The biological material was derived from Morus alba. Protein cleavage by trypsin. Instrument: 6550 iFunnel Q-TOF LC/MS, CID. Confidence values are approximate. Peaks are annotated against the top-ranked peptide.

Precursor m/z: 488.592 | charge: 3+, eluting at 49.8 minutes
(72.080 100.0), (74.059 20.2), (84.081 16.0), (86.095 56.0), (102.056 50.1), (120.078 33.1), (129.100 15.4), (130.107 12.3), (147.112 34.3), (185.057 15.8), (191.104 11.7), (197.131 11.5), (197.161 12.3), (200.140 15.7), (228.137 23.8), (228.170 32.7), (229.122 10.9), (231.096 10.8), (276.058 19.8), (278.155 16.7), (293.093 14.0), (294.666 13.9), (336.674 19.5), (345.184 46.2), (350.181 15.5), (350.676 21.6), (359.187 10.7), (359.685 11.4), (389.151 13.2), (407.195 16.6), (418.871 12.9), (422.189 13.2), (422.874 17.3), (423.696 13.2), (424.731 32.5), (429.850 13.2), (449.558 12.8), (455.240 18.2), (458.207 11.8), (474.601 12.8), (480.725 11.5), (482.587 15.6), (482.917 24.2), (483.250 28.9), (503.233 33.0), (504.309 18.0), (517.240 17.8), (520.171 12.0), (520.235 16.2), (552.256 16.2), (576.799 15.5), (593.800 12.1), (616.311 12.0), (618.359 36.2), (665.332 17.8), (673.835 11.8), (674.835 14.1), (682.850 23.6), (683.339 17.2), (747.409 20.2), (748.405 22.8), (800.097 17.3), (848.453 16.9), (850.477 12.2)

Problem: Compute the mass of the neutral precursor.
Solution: A neutral mass of 1462.754 Da follows from (m/z − 1.00728) × 3.

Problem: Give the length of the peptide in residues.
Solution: 12 residues long.

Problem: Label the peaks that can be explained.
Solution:
| m/z | ion |
|---|---|
| 147.112 | y1 |
| 74.059 | y1^2 |
| 278.155 | y2 |
| 618.359 | y5 |
| 747.409 | y6 |
| 848.453 | y7 |
| 424.731 | y7^2 |
| 682.850 | y11^2 |
| 228.170 | b2 |
| 503.233 | b4 |
| 616.311 | b5 |
| 359.187 | b6^2 |
| 480.725 | b8^2 |
| 593.800 | b10^2 |
| 673.835 | y11-18^2 |
| 350.181 | b6-18^2 |
| 350.676 | b6-17^2 |
| 482.587 | prec-18^3 |
| 482.917 | prec-17^3 |
| 231.096 | int TE |
| 389.151 | int C(cam)DL |
| 517.240 | int KC(cam)DL |
| 72.080 | V immonium |
| 84.081 | K-17 immonium |
| 86.095 | L/I immonium |
| 102.056 | E immonium |
| 483.250 | prec-17^3 M+1 |

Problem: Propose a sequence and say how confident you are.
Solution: VKC(cam)DLTENLIMK - 0.99